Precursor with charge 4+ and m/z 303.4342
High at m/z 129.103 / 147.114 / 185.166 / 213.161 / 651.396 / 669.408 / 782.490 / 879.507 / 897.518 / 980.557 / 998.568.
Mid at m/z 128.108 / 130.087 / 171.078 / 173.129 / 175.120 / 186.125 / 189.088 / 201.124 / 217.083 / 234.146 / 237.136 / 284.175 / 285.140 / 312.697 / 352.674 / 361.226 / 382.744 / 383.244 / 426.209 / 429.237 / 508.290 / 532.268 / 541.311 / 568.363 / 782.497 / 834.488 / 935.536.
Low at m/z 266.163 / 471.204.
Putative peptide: LVTDLTK[Carbamidomethyl]VHK, 0.90
Modifications: carbamidomethylation on K7
Molecular formula: C54H95N15O16
Theoretical neutral mass: 1209.7081 Da
Error: -0.4 ppm
Bond coverage: 8 of 9
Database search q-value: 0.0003
Ion assignments: [(129.103, "y1-H2O"), (130.087, "y1-NH3"), (147.114, "y1"), (173.129, "int VT-CO"), (185.166, "a2"), (189.088, "int TD-CO"), (201.124, "int VT"), (213.161, "b2"), (217.083, "int TD"), (237.136, "int VH"), (266.163, "y2-H2O"), (284.175, "y2"), (382.744, "y6-H2O++"), (383.244, "y3"), (429.237, "b4"), (568.363, "y4"), (651.396, "y5-H2O"), (669.408, "y5"), (782.490, "y6"), (879.507, "y7-H2O"), (897.518, "y7"), (980.557, "y8-H2O"), (998.568, "y8")]

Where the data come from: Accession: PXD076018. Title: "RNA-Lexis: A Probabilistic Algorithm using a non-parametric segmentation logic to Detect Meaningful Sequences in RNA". The sample comes from Homo sapiens. The protease here was trypsin. Instrument of acquisition: Orbitrap Exploris 480. Multiply charged fragments may be listed at their singly charged m/z, since the data were charge-deconvoluted.